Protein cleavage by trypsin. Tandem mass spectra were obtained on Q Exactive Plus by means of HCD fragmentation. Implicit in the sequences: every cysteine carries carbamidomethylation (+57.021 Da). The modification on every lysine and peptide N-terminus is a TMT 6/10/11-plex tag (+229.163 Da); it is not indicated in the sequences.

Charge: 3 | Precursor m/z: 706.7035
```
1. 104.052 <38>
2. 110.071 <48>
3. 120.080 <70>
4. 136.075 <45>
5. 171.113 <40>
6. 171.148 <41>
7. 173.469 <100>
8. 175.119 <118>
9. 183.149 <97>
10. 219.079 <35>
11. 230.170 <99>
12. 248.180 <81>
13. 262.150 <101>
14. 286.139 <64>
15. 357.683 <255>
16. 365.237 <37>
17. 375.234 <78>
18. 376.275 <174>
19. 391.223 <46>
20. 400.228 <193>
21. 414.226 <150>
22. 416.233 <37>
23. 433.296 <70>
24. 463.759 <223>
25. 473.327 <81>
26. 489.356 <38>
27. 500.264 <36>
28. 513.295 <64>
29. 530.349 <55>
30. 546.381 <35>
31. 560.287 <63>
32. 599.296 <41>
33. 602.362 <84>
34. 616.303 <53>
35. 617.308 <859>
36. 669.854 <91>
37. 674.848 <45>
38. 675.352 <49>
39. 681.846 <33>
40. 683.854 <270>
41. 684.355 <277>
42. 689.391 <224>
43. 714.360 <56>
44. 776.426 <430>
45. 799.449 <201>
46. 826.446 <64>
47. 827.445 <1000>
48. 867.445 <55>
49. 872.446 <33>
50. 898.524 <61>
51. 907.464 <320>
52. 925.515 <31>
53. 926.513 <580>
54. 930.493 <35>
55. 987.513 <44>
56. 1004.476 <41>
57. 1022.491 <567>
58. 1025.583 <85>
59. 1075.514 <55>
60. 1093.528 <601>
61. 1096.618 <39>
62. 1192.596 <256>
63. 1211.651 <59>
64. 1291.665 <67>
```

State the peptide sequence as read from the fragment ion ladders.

The precursor's neutral mass is 2117.089 Da, given m/z 706.7035 and charge 3+.

In the y series, reading runs from the C-terminus and begins at water plus a proton (19.018):
y1 175.119: +156.101 = R
y2 262.150: +87.031 = S
y3 375.234: +113.084 = L/I
y5 602.362: +227.128 = tentatively A + R, or L/I + N, or Q + V, order unknown
y6 689.391: +87.029 = S
y7 776.426: +87.035 = S
y8 907.464: +131.038 = M
y9 1022.491: +115.027 = D
y10 1093.528: +71.037 = A
y11 1192.596: +99.068 = V
y12 1291.665: +99.069 = V
Between the last y ion and the whole peptide (MH+): 826.43 = an unread stretch

b series (read from the N-terminus; start 1.007, a proton):
b? 416.233: +415.226 = tentatively W, or A + D, or E + G, after taking off the terminal +229.16, order unknown
b? 560.287: +144.054 = tentatively G + S, order unknown
b? 617.308: +57.021 = G
b? 714.360: +97.052 = P
b? 827.445: +113.085 = L/I
b? 926.513: +99.068 = V
b? 1025.583: +99.070 = V
b? 1096.618: +71.035 = A
b? 1211.651: +115.033 = D

Partial sequence: [gap 415.226][gap 144.054]GPLVVADMSS[gap 227.128]LSR. L is written for L/I.

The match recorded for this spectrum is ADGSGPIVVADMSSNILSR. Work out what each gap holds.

- [TMT6plex]-AD: calculated 415.227, observed 415.226
- GS: calculated 144.053, observed 144.054
- NI: calculated 227.127, observed 227.128
The whole peptide comes to 2117.099 Da, against 2117.089 measured.

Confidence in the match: confident, 99%
Explained peaks:
827.45 → b(7)
617.31 → b(5)
1093.53 → y(10)
926.51 → b(8)
1022.49 → y(9)
776.43 → y(7)
907.46 → y(8)
1192.60 → y(11)
689.39 → y(6)
799.45 → a(7)
175.12 → y(1)
262.15 → y(2)
230.17 → intact tag
1025.58 → b(9)
602.36 → y(5)
375.23 → y(3)
1291.67 → y(12)
286.14 → int(VAD)
560.29 → b(4)
898.52 → a(8)
1211.65 → b(11)
714.36 → b(6)
1075.51 → y(10)-H2O
599.30 → b(5)-H2O
1004.48 → y(9)-H2O
171.11 → int(VA)
1096.62 → b(10)
104.05 → Imm-M
416.23 → b(2)
219.08 → int(MS)